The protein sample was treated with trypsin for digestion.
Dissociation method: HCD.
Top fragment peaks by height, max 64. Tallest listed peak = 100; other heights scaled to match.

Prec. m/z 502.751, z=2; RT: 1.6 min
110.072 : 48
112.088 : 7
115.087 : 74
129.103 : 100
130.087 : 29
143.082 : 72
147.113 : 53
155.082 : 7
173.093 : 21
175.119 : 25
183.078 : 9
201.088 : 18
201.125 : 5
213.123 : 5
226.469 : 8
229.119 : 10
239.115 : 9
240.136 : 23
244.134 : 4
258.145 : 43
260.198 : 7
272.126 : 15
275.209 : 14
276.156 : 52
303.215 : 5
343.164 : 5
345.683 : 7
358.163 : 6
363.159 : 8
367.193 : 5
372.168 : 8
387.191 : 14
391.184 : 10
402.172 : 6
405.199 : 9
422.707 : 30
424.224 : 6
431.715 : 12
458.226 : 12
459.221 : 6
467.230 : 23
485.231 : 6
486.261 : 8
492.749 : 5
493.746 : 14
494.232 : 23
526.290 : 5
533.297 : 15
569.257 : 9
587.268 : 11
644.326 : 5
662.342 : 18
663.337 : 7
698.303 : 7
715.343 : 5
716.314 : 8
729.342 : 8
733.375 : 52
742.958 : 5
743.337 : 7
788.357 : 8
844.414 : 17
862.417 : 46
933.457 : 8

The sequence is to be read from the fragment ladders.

Neutral precursor mass: 1003.487 Da, from m/z 502.751 at charge 2+.

y ladder, read from the C-terminal end, beginning with water plus a proton (19.018):
y1 147.113: +128.095 = K
y2 276.156: +129.043 = E
y3 405.199: +129.043 = E
y4 533.297: +128.098 = K
y5 662.342: +129.045 = E
y6 733.375: +71.033 = A
y7 862.417: +129.042 = E
y8 933.457: +71.040 = A
Going from the last y ion to the whole peptide (MH+): 71.04 = A

b ions: N-terminus first, starting mass one proton (1.007):
b2 143.082: +142.075 = maybe A + A
b3 272.126: +129.044 = E
b4 343.164: +71.038 = A
b(n) 729.342: +386.178 = an unassigned stretch
Interval from the last b ion to the full peptide (MH+ less H2O): 257.14 = a gap that could be E + K, or R + T

The peptide assignment is AAEAEKEEK, for which the calculated mass is 1003.482 Da.

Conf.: firm, 99%
Annotated peaks: 147.113 [y1], 276.156 [y2], 405.199 [y3], 533.297 [y4], 662.342 [y5], 733.375 [y6], 367.193 [y6++], 862.417 [y7], 431.715 [y7++], 933.457 [y8], 467.230 [y8++], 143.082 [b2], 272.126 [b3], 343.164 [b4], 729.342 [b7], 129.103 [y1-H2O], 130.087 [y1-NH3], 258.145 [y2-H2O], 387.191 [y3-H2O], 644.326 [y5-H2O], 844.414 [y7-H2O], 422.707 [y7-H2O++], 458.226 [y8-H2O++], 115.087 [a2], 244.134 [a3], 493.746 [parent-H2O++], 494.232 [parent-NH3++], 173.093 [int(AE-CO)], 183.078 [int(AE-H2O)], 201.088 [int(AE)]